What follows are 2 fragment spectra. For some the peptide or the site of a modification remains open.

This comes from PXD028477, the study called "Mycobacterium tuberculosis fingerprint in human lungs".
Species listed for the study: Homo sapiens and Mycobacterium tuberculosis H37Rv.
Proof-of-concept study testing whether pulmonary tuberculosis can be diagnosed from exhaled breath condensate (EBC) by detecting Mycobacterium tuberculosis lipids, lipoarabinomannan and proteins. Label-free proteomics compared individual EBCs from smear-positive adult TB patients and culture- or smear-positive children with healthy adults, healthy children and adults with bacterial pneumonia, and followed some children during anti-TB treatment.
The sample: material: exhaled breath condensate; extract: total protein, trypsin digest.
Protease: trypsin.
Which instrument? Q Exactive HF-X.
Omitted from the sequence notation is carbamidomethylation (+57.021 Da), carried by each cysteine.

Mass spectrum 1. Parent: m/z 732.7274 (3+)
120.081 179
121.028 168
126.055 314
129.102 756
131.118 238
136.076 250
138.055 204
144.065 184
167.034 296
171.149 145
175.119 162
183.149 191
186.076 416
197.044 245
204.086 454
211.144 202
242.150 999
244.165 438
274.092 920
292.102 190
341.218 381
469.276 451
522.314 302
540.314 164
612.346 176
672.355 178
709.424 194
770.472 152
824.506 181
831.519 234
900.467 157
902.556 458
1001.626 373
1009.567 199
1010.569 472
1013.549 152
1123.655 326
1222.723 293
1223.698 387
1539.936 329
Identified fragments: none made
Candidates, best first: no peptide assigned

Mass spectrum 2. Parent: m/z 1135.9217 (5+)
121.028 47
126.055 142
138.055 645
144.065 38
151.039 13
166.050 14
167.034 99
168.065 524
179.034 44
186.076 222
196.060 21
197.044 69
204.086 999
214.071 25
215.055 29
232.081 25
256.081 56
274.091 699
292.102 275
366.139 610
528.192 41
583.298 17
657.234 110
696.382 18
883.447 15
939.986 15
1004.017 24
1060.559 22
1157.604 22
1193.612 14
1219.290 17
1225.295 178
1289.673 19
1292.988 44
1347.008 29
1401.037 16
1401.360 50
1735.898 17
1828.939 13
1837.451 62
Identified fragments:
583.298,b5
696.382,b6 +L
1289.673,b11
883.447,b15(2+)
939.986,b16(2+) +L
1004.017,b17(2+) +Q
1060.559,b18(2+) +L
138.055,oxonium HexNAc fragment
144.065,oxonium HexNAc fragment
168.065,oxonium HexNAc-2H2O
186.076,oxonium HexNAc-H2O
204.086,oxonium HexNAc
274.091,oxonium NeuAc-H2O
292.102,oxonium NeuAc
366.139,oxonium HexHexNAc
528.192,oxonium Hex2HexNAc
657.234,oxonium HexHexNAcNeuAc
1157.604,Y0(3+)
1225.295,Y1(3+)
1292.988,Y2(3+)
1347.008,Y3(3+)
1735.898,Y0(2+)
1837.451,Y1(2+)
Candidates, best first:
- GFQHLLHTLNQPNHQLQLTTGNGLFIN[Glycan:HexNAc4Hex5NeuAc2]ESAK, probability 0.90
Chemical formula: C238H376N52O107 | Theoretical neutral mass: 5674.5579 Da | Precursor error: +2.5 ppm